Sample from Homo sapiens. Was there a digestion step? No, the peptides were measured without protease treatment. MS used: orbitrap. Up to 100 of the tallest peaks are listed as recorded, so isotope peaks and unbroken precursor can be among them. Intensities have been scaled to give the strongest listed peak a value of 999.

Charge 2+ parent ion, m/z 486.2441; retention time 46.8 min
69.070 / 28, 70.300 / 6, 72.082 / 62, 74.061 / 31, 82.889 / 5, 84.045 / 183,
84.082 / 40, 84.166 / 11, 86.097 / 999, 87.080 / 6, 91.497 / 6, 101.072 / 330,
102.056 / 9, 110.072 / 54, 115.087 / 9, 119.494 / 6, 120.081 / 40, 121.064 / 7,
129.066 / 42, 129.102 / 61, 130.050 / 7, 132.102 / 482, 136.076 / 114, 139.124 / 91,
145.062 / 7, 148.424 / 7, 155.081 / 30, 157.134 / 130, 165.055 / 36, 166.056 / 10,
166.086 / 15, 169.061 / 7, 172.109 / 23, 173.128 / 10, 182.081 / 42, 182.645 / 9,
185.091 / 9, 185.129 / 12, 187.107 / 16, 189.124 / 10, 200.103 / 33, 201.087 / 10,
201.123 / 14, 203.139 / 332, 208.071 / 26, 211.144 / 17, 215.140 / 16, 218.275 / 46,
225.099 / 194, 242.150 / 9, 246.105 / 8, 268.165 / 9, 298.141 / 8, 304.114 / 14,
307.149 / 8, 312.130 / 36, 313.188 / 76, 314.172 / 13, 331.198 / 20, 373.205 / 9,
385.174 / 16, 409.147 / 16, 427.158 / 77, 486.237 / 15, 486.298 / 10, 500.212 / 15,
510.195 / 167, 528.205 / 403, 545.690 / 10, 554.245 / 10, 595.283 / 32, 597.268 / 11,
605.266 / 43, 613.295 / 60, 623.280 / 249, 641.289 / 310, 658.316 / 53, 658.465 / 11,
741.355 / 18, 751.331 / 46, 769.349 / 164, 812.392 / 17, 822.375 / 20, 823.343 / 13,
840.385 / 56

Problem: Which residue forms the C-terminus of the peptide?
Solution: Leucine or isoleucine (L/I)

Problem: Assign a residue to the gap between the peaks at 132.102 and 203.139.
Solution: The two peaks differ by 71.037; this matches alanine (A), residue mass 71.037.

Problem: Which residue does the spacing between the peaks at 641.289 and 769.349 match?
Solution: The distance between the peaks is 128.060, which fits the residue mass of glutamine (Q), 128.059.

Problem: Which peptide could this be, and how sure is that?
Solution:
1. SHSDTIQAI 0.99

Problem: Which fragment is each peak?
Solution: 132.102 = y1; 203.139 = y2; 331.198 = y3; 225.099 = b2; 312.130 = b3; 427.158 = b4; 528.205 = b5; 641.289 = b6; 769.349 = b7; 385.174 = b7++; 840.385 = b8; 185.129 = y2-H2O; 313.188 = y3-H2O; 314.172 = y3-NH3; 409.147 = b4-H2O; 510.195 = b5-H2O; 623.280 = b6-H2O; 751.331 = b7-H2O; 822.375 = b8-H2O; 500.212 = a5; 613.295 = a6; 741.355 = a7; 812.392 = a8; 172.109 = int(QA-CO); 200.103 = int(QA); 215.140 = int(TI); 242.150 = int(IQ); 304.114 = int(SDT); 74.061 = T immonium; 84.045 = Q-NH3 immonium; 86.097 = L/I immonium; 101.072 = Q immonium; 110.072 = H immonium

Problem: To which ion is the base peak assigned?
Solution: Peak m/z 86.097 -> L/I immonium: the immonium ion of leucine or isoleucine.

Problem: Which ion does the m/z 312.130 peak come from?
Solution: Peak at m/z 312.130, assigned b3: the first 3 residues (SHS), charge 1+.